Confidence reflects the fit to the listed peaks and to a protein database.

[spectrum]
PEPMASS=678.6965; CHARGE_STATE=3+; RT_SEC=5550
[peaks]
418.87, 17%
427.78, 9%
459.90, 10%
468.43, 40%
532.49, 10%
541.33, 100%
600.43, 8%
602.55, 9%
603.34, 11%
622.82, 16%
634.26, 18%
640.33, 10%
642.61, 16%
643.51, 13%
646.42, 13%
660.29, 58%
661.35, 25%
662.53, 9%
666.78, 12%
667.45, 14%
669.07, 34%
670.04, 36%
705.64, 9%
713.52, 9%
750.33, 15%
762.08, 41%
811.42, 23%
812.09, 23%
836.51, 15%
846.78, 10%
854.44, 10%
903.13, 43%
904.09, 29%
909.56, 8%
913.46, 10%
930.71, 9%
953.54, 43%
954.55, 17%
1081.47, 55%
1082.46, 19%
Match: KINNAVITVPAYFNDAQR
ID confidence: 90%
Also possible: none in contention
Chemical formula: C91H144N26O27 | Monoisotopic mass: 2033.0694 Da | Precursor error: -0.9 ppm | Bond coverage: 7 of 17 | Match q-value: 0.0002 | Observed mass: 2033.068 Da | Order taken from the database: K1-V6, I7-T8, P10-A11, N14-Q17
Ions assigned: 603.34 -> y5 | 750.33 -> y6 | 913.46 -> y7 | 1081.47 -> y9 | 640.33 -> b6 | 854.44 -> b8 | 427.78 -> b8++ | 930.71 -> b17++ | 836.51 -> b8-H2O | 468.43 -> b9-H2O++ | 541.33 -> b5 or y9++ | 953.54 -> b9 or y17++ | 1082.46 -> y9 13C

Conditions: Organism(s): Magallana gigas. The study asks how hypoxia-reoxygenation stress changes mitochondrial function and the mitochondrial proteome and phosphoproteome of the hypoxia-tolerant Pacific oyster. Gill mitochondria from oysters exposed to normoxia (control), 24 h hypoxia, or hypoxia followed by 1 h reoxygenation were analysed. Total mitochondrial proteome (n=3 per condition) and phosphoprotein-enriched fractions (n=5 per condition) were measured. Sample details: material: gill mitochondria; extract: phosphoprotein-enriched mitochondrial proteins. enzyme=trypsin. MS2 fragmentation method: CID. The fragment scans are low resolution (about ±0.5 m/z).